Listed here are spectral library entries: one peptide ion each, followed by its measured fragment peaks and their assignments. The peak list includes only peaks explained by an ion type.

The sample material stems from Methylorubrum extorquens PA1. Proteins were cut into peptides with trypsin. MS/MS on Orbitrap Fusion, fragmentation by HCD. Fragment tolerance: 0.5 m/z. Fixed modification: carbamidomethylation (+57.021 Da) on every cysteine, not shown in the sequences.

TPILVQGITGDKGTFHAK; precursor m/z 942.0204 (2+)
<peaks>
147.1 = 48 <y1+>
180.9 = 34 <b2-H2O+>
294.2 = 30 <b3-H2O+>
312.2 = 77 <b3+>
355.3 = 80 <y3+>
425.3 = 100 <b4+>
502.4 = 28 <y4+>
634.4 = 45 <b6-H2O+>
786.5 = 63 <y15++>
804.5 = 60 <b8-H2O+>
833.6 = 85 <b16++>
933.2 = 82 <precursor-H2O++>
1095.6 = 37 <b11+>
1231.8 = 41 <y12+>
1360.0 = 40 <y13+>
</peaks>
Confidence: strong

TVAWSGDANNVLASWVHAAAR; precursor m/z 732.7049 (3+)
<peaks>
159.1 = 28 <Imm-W>
173.1 = 100 <a2+>
175.1 = 14 <y1+>
201.1 = 60 <b2+>
272.2 = 43 <b3+>
508.9 = 19 <b10++>
527.3 = 21 <b5-H2O+>
528.3 = 8 <b5-H2O+ M+1>
641.3 = 13 <b13-H2O++>
648.1 = 12 <y12++>
705.1 = 9 <y13++>
740.6 = 22 <y14++>
810.5 = 15 <y7+>
826.8 = 42 <y16++>
827.4 = 7 <b16-H2O++>
870.2 = 32 <y17++>
897.6 = 12 <y8+>
962.9 = 7 <y18++>
968.5 = 37 <y9+>
998.7 = 28 <y19++>
1081.7 = 20 <y10+>
</peaks>
Confidence: very strong

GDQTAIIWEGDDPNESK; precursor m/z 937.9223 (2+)
<peaks>
234.2 = 22 <y2+>
301.2 = 26 <b3+>
384.3 = 14 <b4-H2O+>
402.3 = 14 <b4+>
445.3 = 12 <a5+>
455.3 = 54 <b5-H2O+>
473.4 = 61 <b5+>
557.4 = 13 <y5-NH3+>
568.4 = 54 <b6-H2O+>
574.4 = 100 <y5+>
586.4 = 85 <b6+>
671.4 = 21 <y6-H2O+>
689.4 = 13 <y6+>
699.6 = 46 <b7+>
700.5 = 11 <b7+ M+1>
861.6 = 54 <y8+>
862.6 = 14 <y8+ M+1>
990.5 = 24 <y9+>
1176.6 = 65 <y10+>
1289.7 = 47 <y11+>
</peaks>
Confidence: very strong

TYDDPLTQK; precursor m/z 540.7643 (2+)
<peaks>
129.2 = 3 <y1-H2O+>
136.0 = 11 <Imm-Y>
147.1 = 3 <y1+>
237.1 = 100 <a2+>
265.1 = 10 <b2+>
275.3 = 5 <y2+>
376.3 = 7 <y3+>
380.3 = 3 <b3+>
568.6 = 5 <y5-H2O+>
586.5 = 42 <y5+>
587.5 = 7 <y5+ M+1>
701.5 = 4 <y6+>
798.6 = 2 <y7-H2O+>
816.6 = 31 <y7+>
817.6 = 4 <y7+ M+1>
979.7 = 2 <y8+>
</peaks>
Confidence: very strong

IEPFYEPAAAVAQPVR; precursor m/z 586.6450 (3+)
<peaks>
243.2 = 30 <b2+>
371.4 = 34 <y3+>
481.4 = 17 <y4-H2O+>
499.3 = 21 <y4+>
570.4 = 100 <y5+>
571.6 = 30 <y5+ M+1>
581.0 = 23 <precursor-H2O+++>
669.5 = 36 <y6+>
740.5 = 22 <y7+>
758.4 = 26 <y14++>
779.6 = 31 <b6+>
823.0 = 13 <y15++>
</peaks>
Confidence: very strong